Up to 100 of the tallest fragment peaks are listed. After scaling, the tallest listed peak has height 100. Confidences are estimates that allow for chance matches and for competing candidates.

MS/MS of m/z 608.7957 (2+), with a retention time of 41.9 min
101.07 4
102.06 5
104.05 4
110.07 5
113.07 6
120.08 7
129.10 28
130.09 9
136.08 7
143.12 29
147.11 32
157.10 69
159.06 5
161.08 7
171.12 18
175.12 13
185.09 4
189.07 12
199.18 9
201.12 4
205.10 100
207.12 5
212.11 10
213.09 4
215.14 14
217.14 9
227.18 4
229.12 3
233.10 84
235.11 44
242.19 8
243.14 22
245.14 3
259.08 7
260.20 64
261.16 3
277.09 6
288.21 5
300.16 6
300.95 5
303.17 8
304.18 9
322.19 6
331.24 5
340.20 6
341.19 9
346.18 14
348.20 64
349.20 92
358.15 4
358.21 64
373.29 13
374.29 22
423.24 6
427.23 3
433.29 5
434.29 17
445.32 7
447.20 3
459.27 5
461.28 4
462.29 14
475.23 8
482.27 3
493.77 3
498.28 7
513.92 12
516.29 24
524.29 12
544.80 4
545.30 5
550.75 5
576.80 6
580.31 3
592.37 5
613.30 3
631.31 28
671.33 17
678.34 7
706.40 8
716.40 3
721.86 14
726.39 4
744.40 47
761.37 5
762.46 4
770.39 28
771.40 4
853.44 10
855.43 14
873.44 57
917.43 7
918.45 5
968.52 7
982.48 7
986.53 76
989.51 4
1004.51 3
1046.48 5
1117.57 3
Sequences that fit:
#1 GLEM(+15.99)VM(+15.99)TTFR	90%
Formula: C51H85N13O17S2
Error: +11.6 ppm
Matched intensity: 12%
Taxon: Carnobacterium maltaromaticum
Identified fragments: a2 at 143.12; y6 at 770.39; b2 at 171.12; y5 at 671.33; y1 at 175.12; y4 at 524.29; y6-CH4SO at 706.40; y8-CH4SO at 982.48; Imm-F at 120.08; y7 at 917.43; b3 at 300.16; y2 at 322.19; y3 at 423.24; p-CH4SO^2 at 576.80; Imm-E at 102.06; y8 at 1046.48; Imm-M at 104.05; b4 at 447.20; b5-CH4SO at 482.27

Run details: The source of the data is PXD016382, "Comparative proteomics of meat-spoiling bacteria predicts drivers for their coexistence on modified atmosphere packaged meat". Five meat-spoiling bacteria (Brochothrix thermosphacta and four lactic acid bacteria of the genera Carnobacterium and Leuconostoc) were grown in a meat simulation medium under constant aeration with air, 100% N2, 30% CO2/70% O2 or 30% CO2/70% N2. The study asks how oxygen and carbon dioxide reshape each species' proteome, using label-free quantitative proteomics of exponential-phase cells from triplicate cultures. Enzyme used for proteolysis: trypsin. Mass spectrometer: Q Exactive HF-X. Fragmentation method: HCD.